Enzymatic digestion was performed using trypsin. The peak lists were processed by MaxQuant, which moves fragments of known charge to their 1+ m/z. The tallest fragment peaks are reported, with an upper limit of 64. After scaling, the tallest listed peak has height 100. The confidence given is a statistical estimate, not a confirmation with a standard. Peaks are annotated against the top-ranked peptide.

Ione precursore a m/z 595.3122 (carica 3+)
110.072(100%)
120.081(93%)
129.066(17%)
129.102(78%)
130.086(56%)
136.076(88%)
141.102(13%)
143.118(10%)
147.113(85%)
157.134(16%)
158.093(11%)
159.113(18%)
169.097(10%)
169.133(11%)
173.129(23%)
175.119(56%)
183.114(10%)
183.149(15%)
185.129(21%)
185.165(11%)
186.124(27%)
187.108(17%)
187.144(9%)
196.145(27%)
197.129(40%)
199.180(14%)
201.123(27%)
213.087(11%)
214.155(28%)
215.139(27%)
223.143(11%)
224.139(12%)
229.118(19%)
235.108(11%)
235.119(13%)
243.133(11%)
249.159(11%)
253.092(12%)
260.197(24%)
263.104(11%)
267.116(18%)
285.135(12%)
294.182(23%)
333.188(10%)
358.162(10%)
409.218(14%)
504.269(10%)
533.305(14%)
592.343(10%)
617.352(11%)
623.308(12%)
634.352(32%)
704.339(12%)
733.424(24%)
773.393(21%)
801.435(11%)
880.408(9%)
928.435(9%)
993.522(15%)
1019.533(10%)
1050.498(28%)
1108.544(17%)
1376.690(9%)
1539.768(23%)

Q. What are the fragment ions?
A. immonium H (110.07), y1-18 (129.10), y1-17 (130.09), immonium Y (136.08), y1 (147.11), a2 (214.16), b2-18 (224.14), y2 (260.20), int LDE (358.16), y4 (504.27), y5 (617.35), y10^2 (623.31), b7-18 (773.39), y8 (993.52), b9-18 (1050.50), y9 (1108.54)

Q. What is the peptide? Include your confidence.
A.
1. QILSPHDYNVLDEIK, probability 0.99

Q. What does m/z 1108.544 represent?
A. The peak at m/z 1108.544 comes from y9, that is, the last 9 residues (DYNVLDEIK), charge 1+.